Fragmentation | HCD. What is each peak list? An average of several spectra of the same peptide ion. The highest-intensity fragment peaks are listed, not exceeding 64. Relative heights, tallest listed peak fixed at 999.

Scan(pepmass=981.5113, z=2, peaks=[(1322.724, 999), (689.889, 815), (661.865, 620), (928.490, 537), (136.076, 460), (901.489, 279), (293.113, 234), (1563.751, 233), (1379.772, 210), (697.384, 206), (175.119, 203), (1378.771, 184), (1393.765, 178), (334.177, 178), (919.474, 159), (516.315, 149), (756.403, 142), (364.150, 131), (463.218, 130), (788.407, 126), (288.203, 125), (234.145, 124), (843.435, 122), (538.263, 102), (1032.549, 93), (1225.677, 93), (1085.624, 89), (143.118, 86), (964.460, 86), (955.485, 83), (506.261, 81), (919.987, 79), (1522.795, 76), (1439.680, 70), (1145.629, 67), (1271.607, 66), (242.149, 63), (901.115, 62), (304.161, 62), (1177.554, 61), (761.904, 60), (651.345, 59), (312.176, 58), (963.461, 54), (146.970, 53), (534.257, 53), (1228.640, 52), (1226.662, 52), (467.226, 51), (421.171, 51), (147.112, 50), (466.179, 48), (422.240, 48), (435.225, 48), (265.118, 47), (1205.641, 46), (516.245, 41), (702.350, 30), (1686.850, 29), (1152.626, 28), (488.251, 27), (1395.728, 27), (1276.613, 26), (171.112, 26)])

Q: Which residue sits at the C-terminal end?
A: Residue: arginine (R).

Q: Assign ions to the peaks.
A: y_1 (175.12) | y_2 (304.16) | y_3 (467.23) | y_4 (538.26) | y_5 (651.35) | y_6 (788.41) | y_7 (901.49) | b_2 (171.11) | b_3 (334.18) | b_4 (463.22) | y_11-CH4SO (1225.68) | y_12-CH4SO (1322.72) | a_2 (143.12) | a_4 (435.23) | internal AYE (364.15) | immonium Y (136.08) | y_11-CH4SO 13C (1226.66)

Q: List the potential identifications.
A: GIYEA(me3)PGM(ox)ALLHIAYER (confidence 98%)

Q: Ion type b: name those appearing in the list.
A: b2, b3 and b4.

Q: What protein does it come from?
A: Argininosuccinate synthase (argG, P0A6E4), residues 290 to 306.

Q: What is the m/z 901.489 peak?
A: m/z 901.489 represents y_7, namely the last 7 residues (LHIAYER), charge 1+.

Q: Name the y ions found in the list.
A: y1, y2, y3, y4, y5, y6 and y7.